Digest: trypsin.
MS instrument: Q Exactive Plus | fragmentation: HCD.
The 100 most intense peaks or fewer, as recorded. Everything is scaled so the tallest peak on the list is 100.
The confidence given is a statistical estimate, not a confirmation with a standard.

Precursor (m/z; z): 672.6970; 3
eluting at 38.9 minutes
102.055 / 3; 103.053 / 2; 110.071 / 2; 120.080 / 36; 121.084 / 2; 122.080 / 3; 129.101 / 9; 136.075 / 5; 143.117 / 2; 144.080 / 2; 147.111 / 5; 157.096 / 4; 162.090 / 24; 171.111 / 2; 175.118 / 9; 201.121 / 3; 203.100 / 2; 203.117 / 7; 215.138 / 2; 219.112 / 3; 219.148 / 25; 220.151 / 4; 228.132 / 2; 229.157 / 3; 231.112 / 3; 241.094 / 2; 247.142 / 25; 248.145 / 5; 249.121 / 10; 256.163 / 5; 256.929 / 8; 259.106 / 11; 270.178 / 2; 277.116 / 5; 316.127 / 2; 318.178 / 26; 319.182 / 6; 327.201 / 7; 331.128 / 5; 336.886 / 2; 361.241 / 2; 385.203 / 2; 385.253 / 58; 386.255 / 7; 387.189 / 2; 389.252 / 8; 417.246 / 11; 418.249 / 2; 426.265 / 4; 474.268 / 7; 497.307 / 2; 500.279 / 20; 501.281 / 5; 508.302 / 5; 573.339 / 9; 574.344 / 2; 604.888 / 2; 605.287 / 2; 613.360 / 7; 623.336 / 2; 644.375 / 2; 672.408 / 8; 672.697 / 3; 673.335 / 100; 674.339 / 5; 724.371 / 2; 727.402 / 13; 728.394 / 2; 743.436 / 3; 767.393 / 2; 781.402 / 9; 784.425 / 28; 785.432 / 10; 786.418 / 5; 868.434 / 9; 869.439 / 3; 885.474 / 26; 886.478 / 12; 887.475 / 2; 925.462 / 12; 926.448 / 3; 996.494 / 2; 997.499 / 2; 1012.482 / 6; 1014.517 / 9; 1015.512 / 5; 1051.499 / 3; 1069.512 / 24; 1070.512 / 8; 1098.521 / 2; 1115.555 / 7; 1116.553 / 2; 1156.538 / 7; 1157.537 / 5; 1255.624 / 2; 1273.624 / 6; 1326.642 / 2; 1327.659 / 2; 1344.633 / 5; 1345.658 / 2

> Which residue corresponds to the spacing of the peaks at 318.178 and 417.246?
The distance between the peaks is 99.068, which fits the residue mass of valine (V), 99.068.

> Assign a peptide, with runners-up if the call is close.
{"VFAVVGVAGTTETGNIDPLR": "99%"}

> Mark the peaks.
102.06 -> imm. E, 120.08 -> imm. F, 121.08 -> imm. F iso1, 129.10 -> internal VG-CO, 143.12 -> internal AV-CO, 157.10 -> internal VG, 171.11 -> internal AV, 175.12 -> y1, 203.10 -> internal TT, 219.11 -> internal FA, 219.15 -> a2, 220.15 -> a2 iso1, 228.13 -> internal NI, 247.14 -> b2, 248.15 -> b2 iso1, 256.16 -> internal VVG, 270.18 -> internal AVV, 318.18 -> b3, 319.18 -> b3 iso1, 327.20 -> internal AVVG, 385.25 -> y3, 386.26 -> y3 iso1, 389.25 -> a4, 417.25 -> b4, 418.25 -> b4 iso1, 500.28 -> y4, 501.28 -> y4 iso1, 573.34 -> b6, 574.34 -> b6 iso1, 613.36 -> y5, 727.40 -> y6, 743.44 -> b8, 767.39 -> y7-NH3, 784.43 -> y7, 785.43 -> y7 iso1, 868.43 -> y8-NH3, 869.44 -> y8-NH3 iso1, 885.47 -> y8, 886.48 -> y8 iso1, 887.48 -> y8 iso2, 996.49 -> y9-H2O, 997.50 -> y9-NH3, 1014.52 -> y9, 1015.51 -> y9 iso1, 1098.52 -> y10-NH3, 1115.56 -> y10, 1116.55 -> y10 iso1, 1255.62 -> y12-H2O, 1273.62 -> y12, 1326.64 -> y13-H2O

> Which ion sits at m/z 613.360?
The ion at m/z 613.360 is y5, corresponding to the last 5 residues (IDPLR), charge 1+.

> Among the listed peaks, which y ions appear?
y1, y3, y4, y5, y6, y7, y8, y9, y10 and y12.

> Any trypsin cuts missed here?
It has none.

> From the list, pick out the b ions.
b2, b3, b4, b6 and b8.